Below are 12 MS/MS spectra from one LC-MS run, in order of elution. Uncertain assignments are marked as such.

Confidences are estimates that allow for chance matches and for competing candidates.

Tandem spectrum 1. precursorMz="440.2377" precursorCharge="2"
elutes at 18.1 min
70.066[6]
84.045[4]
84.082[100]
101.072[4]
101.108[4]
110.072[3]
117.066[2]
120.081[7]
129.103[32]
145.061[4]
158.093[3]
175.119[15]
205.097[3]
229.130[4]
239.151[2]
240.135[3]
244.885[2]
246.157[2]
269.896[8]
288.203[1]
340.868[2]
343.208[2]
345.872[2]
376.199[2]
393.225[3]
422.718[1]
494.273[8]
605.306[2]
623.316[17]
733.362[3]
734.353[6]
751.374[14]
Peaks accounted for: 84.045 imm(E-18), 84.082 imm(K-17), 101.072 imm(Q), 101.108 a1, 120.081 imm(F), 158.093 y1-17, 175.119 y1, 229.130 y2-17, 239.151 b2-18, 240.135 b2-17, 246.157 y2, 376.199 y3-17, 393.225 y3, 494.273 y4, 605.306 y5-18, 623.316 y5, 733.362 y6-18, 734.353 y6-17, 751.374 y6
Best match: KQETFAR (99%)
Cleavages seen: 6 of 6

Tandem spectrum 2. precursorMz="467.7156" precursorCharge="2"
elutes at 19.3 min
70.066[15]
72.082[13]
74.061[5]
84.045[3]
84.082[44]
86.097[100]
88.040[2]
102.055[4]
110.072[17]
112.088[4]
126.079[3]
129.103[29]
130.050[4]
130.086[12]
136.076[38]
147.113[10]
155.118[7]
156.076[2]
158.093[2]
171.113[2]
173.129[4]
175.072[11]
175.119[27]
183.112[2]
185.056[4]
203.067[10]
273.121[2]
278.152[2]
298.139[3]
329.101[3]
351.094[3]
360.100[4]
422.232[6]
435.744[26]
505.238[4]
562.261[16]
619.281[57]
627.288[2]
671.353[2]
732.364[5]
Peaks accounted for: 74.061 imm(T), 86.097 imm(L/I), 88.040 a1, 112.088 imm(R-17), 158.093 y1-17, 171.113 internal LG, 175.072 a2, 175.119 y1, 185.056 b2-18, 203.067 b2, 273.121 y2-17, 298.139 b3-18, 505.238 y5, 562.261 y6, 619.281 y7, 732.364 y8
Best match: DSLGGGGTDR (99%)
Cleavages seen: 5 of 9

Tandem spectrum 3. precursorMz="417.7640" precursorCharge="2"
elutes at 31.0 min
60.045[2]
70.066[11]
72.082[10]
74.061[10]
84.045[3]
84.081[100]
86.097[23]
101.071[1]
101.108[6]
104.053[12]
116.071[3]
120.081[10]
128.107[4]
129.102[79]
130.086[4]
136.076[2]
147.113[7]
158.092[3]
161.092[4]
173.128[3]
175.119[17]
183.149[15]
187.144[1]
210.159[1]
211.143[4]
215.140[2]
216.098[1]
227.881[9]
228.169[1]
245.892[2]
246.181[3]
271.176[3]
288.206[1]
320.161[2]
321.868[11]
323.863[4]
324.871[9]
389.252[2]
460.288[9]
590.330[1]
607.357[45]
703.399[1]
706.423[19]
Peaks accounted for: 72.082 imm(V), 74.061 imm(T), 84.081 imm(K-17), 86.097 imm(L/I), 101.108 a1, 120.081 imm(F), 158.092 y1-17, 175.119 y1, 210.159 b2-18, 211.143 b2-17, 228.169 b2, 271.176 y2-17, 288.206 y2, 320.161 internal FAT, 389.252 y3, 460.288 y4, 590.330 y5-17, 607.357 y5, 706.423 y6
Best match: KVFATLR (99%)
Cleavages seen: 6 of 6

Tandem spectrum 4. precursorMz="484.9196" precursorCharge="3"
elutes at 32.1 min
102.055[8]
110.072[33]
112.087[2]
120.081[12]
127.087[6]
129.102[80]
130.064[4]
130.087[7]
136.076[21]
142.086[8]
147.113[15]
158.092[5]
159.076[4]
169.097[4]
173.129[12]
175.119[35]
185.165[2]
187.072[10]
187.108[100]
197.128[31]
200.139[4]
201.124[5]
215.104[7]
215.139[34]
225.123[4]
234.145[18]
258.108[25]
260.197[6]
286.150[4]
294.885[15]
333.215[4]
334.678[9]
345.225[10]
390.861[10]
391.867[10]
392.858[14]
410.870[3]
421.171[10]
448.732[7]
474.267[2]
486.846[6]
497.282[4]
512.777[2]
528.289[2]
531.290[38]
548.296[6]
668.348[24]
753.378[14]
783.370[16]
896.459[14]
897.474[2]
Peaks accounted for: 102.055 a1, 110.072 imm(H), 112.087 imm(R-17), 158.092 y1-17, 175.119 y1, 215.139 a2, 225.123 b2-18, 258.108 internal GEA, 334.678 y6^2, 345.225 y3, 448.732 y8^2, 474.267 y4, 512.777 y9^2, 531.290 y5, 548.296 y10^2, 668.348 y6, 783.370 y7, 896.459 y8
Best match: ELDAKLDHGEAVR (99%)
Cleavages seen: 9 of 12

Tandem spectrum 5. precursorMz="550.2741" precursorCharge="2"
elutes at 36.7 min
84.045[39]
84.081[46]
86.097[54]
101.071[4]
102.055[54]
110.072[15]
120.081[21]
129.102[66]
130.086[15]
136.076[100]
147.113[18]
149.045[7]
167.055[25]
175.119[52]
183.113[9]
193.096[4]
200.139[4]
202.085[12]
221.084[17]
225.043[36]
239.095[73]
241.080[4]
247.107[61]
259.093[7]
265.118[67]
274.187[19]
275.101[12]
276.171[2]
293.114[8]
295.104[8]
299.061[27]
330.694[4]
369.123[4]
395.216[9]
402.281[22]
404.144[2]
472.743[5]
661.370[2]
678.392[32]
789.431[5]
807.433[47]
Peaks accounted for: 84.045 imm(E-18), 84.081 imm(K-17), 102.055 a1, 120.081 imm(F), 136.076 imm(Y), 175.119 y1, 241.080 internal EE-18, 259.093 internal EE, 265.118 a2, 274.187 y2, 275.101 b2-18, 276.171 internal FK, 293.114 b2, 330.694 y5-18^2, 395.216 y6-18^2, 402.281 y3, 404.144 b3-18, 661.370 y5-17, 678.392 y5, 789.431 y6-18, 807.433 y6
Best match: EYEEFKVR (99%)
Cleavages seen: 5 of 7

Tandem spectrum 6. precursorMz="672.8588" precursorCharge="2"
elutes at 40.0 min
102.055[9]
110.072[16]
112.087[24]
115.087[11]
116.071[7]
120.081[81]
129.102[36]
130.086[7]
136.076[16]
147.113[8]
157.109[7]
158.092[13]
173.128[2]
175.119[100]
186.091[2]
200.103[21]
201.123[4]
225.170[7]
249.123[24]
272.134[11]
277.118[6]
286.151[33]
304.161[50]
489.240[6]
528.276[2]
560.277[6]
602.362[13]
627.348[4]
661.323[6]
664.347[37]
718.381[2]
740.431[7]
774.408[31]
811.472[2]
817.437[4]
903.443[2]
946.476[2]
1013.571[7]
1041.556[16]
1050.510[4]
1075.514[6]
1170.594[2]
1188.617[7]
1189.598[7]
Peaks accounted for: 102.055 imm(E), 112.087 imm(R-17), 157.109 y1-18, 158.092 y1-17, 175.119 y1, 286.151 y2-18, 304.161 y2, 528.276 b4, 627.348 b5, 664.347 prec-17^2, 718.381 y6, 740.431 b6, 811.472 b7, 817.437 y7, 946.476 y8, 1041.556 b9, 1075.514 y9, 1170.594 b10, 1188.617 y10
Best match: RLEEVLATEER (99%)
Cleavages seen: 9 of 10

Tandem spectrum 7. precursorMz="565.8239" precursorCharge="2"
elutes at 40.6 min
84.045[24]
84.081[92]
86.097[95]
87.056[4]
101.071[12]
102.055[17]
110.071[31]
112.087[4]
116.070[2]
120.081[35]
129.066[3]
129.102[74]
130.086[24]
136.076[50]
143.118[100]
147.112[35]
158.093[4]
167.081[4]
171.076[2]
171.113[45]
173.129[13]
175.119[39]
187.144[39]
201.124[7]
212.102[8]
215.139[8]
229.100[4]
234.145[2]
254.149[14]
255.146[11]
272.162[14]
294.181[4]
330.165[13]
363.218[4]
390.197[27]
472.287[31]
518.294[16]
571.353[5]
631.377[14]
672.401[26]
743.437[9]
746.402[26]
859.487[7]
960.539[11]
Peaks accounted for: 84.045 imm(E-18), 84.081 imm(K-17), 86.097 imm(L/I), 102.055 imm(E), 129.102 y1-18, 130.086 y1-17, 143.118 a2, 147.112 y1, 171.113 b2, 187.144 internal IT-28, 215.139 internal IT, 254.149 b3-18, 272.162 b3, 330.165 internal TLD, 390.197 y4, 518.294 y5, 631.377 y6, 746.402 y7, 859.487 y8, 960.539 y9
Best match: GITLDIKGGEK (50%) / GLTIDIKGGEK (50%)
Mass alone cannot separate the I and L versions.

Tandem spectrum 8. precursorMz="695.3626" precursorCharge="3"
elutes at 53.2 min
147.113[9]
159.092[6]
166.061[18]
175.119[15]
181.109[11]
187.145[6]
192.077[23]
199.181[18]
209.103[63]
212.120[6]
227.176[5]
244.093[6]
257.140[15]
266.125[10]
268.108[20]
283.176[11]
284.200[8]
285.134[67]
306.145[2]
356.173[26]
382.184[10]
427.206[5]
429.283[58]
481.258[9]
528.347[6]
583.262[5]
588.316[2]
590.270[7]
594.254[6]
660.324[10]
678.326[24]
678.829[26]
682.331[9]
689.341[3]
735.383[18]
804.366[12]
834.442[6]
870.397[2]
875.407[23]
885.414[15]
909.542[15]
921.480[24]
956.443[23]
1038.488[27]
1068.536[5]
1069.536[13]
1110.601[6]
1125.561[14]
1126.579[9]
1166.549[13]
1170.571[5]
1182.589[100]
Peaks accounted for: 147.113 y1, 257.140 a2, 283.176 internal PGK, 285.134 b2, 306.145 internal AAY, 356.173 b3, 382.184 internal PFH, 427.206 b4, 429.283 y4, 481.258 internal PFHV, 528.347 y5, 590.270 b5, 689.341 b6, 804.366 b7, 875.407 b8, 909.542 y8, 1110.601 y10
Best match: FHAAYVDAVSNPFHVPGKK (99%)
Cleavages seen: 12 of 18

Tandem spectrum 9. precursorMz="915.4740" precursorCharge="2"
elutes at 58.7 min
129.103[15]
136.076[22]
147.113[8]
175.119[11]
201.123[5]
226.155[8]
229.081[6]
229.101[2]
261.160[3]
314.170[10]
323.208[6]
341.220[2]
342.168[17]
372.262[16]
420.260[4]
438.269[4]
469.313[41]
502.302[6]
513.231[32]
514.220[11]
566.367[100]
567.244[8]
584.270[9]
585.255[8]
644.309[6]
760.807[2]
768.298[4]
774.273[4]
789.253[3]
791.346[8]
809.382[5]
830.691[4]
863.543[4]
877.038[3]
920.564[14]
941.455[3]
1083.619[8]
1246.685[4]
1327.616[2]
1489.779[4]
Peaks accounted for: 129.103 y1-18, 136.076 imm(Y), 147.113 y1, 201.123 internal SI, 226.155 internal PK, 229.081 b2, 314.170 a3, 323.208 internal PPK, 342.168 b3, 372.262 y3, 420.260 internal PPPK, 469.313 y4, 513.231 b5, 566.367 y5, 567.244 b6-17, 584.270 b6, 863.543 y8, 920.564 y9, 1083.619 y10, 1246.685 y11
Best match: [Acetyl]-ADLNGAYYGPSIPPPKK (99%)
Cleavages seen: 11 of 16

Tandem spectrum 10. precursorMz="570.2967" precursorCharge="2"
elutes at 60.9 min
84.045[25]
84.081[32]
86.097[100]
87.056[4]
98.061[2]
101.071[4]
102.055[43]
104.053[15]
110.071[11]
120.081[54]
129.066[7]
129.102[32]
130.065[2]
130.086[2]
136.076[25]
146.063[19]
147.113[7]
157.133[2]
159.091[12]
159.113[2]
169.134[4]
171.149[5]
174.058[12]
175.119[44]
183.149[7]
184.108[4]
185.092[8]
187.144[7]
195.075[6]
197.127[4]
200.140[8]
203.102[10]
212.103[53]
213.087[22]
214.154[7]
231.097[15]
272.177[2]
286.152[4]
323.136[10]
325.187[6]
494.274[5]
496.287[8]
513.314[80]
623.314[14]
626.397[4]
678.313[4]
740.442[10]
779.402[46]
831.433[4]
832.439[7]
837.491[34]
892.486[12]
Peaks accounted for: 84.045 imm(E-18), 86.097 imm(L/I), 87.056 imm(N), 101.071 imm(Q), 102.055 imm(E), 104.053 imm(M), 146.063 a1, 174.058 b1, 175.119 y1, 286.152 y2-17, 325.187 internal PNI, 496.287 y4-17, 513.314 y4, 626.397 y5, 740.442 y6, 837.491 y7
Best match: [Acetyl]-MEPNIPIQR (99%)
Cleavages seen: 6 of 8

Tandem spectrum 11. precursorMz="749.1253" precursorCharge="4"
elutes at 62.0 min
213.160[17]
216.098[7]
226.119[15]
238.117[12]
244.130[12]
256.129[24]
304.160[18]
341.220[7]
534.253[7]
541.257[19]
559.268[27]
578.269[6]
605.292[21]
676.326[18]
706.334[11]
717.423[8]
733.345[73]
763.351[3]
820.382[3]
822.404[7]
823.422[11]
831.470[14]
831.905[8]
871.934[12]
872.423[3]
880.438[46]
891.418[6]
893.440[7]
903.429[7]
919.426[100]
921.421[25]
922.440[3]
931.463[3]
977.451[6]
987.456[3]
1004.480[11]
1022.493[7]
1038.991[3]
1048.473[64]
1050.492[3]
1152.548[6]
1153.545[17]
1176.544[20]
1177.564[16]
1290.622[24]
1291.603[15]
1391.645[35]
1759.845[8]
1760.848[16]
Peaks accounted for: 213.160 b2, 216.098 internal TN, 238.117 internal TPG-18, 244.130 internal DK, 256.129 internal TPG, 304.160 y2, 534.253 y4, 605.292 y5, 676.326 y6, 733.345 y7, 831.905 y15^2, 871.934 y16-17^2, 880.438 y16^2, 919.426 y8, 922.440 y17-17^2, 1048.473 y9, 1176.544 y10, 1290.622 y11, 1391.645 y12, 1759.845 y16, 1760.848 y16 M+1
Best match: VISDDKLFGGTTPGTITNKEWGAATEER (90%)
Cleavages seen: 13 of 27

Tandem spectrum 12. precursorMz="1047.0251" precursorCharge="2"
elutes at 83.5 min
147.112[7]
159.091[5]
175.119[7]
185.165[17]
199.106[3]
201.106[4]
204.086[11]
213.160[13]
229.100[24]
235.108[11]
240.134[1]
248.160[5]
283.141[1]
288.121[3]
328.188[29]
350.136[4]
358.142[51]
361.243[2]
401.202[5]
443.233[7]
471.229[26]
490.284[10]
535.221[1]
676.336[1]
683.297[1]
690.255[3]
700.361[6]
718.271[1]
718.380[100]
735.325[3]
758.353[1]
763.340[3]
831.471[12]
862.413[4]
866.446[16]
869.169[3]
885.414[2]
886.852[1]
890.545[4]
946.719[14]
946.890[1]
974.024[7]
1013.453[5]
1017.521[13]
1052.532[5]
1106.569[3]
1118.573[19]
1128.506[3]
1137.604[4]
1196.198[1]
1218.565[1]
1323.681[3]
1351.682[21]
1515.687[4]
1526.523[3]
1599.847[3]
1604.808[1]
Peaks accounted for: 147.112 y1, 185.165 a2, 201.106 internal PM-28, 213.160 b2, 229.100 internal PM, 235.108 internal FS, 248.160 y2, 288.121 internal TGE, 328.188 b3, 350.136 internal DFS, 358.142 internal PME, 361.243 y3, 401.202 internal LTGE, 471.229 internal EIPM, 490.284 y4, 700.361 y6-18, 718.380 y6, 831.471 y7, 1017.521 y9, 1118.573 y10
Best match: VLDFSDNALTGEIPMEITK (99%)
Cleavages seen: 10 of 18

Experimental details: The sample under study is from Arabidopsis thaliana. Recorded for this sample: strain: Col-0; material: roots; treatment: naphthyl acetic acid; dose: 5 µM; time: 3 days after treatment (17 days growth); medium: 0.3x Murashige and Skoog, 1% sucrose, liquid; extract: anti-GFP co-immunoprecipitation of crosslinked microsomes. Peptides were produced with trypsin as the protease. Mass spectrometer: Q Exactive.